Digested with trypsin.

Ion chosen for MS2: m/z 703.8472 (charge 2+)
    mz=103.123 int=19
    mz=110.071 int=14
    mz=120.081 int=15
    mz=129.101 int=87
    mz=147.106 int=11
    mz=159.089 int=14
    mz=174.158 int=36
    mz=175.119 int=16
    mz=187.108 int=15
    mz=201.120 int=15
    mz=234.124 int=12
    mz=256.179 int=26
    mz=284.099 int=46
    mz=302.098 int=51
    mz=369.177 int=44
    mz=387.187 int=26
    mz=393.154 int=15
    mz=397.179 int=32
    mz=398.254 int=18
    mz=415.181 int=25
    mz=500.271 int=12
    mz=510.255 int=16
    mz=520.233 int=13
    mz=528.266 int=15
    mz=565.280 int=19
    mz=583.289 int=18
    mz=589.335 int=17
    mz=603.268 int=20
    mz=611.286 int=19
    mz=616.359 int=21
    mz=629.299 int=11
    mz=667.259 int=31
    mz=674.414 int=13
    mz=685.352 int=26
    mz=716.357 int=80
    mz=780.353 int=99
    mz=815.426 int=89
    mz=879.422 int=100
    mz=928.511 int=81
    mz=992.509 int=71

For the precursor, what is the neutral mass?
1405.680 Da, i.e. (m/z − 1.00728) × 2.

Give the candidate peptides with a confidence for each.
* EGDILVLM[+15.9949]ESER [99%]

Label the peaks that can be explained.
- y1, 175.119
- b3, 302.098
- a4, 387.187
- b4, 415.181
- a5, 500.271
- b5-H2O, 510.255
- y4, 520.233
- b5, 528.266
- y5-CH4SO, 603.268
- y6-CH4SO, 716.357
- y6, 780.353
- y7-CH4SO, 815.426
- y7, 879.422
- y8-CH4SO, 928.511
- y8, 992.509

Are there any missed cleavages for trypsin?
The peptide contains none.

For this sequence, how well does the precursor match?
The expected m/z is 703.8452, making the error +2.8 ppm.